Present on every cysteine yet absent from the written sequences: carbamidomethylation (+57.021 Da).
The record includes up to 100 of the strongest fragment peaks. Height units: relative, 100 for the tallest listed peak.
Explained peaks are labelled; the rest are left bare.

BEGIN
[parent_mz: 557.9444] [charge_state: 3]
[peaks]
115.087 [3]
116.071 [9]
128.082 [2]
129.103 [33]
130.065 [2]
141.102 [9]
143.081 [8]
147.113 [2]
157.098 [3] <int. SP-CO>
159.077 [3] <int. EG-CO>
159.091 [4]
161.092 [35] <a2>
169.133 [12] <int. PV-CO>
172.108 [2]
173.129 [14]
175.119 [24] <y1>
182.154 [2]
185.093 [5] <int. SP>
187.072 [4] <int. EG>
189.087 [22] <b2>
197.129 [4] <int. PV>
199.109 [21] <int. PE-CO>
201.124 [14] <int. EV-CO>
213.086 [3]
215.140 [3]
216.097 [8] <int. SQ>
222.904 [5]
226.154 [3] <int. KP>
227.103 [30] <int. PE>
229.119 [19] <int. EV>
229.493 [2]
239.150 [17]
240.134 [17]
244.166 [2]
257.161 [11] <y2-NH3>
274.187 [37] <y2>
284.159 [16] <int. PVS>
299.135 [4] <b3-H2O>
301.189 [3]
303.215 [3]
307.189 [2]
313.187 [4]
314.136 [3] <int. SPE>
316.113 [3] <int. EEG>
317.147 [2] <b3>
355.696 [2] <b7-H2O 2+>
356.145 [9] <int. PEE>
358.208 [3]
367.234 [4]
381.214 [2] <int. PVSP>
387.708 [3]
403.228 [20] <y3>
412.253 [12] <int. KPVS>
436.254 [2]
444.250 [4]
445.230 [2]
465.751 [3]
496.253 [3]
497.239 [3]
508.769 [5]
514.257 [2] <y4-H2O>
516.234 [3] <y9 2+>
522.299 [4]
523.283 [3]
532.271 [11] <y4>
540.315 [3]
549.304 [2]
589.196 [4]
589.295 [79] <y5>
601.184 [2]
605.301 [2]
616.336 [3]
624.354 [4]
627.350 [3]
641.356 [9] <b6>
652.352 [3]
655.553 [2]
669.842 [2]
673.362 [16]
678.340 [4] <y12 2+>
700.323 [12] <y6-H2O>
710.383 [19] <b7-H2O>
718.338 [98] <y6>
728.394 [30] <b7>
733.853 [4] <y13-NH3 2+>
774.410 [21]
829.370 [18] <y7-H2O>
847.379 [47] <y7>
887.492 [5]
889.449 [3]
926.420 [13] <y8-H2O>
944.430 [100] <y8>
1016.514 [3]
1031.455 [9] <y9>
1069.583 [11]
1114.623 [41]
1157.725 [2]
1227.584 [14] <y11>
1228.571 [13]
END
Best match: TSQKPVSPEEGEEVR (confidence 0.99)
Monoisotopic mass: 1670.8111 Da
Explained intensity: 71%
Backbone bonds with an ion: 12 of 14
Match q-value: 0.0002
From protein: GTP-binding protein rhoA (BJF96_g312, A0A2J8FP51)
Organism: Verticillium dahliae

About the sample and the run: organism=Verticillium dahliae JR2. Sample conditions: strain: JR2; material: mycelium; medium: simulated xylem medium; time: 2 days; extract: GFP pull-down eluate. Proteolytic enzyme: trypsin. What were the spectra measured on? Q Exactive HF. These are deconvoluted peaks, so an ion of higher charge, the precursor included, can appear at its 1+ m/z.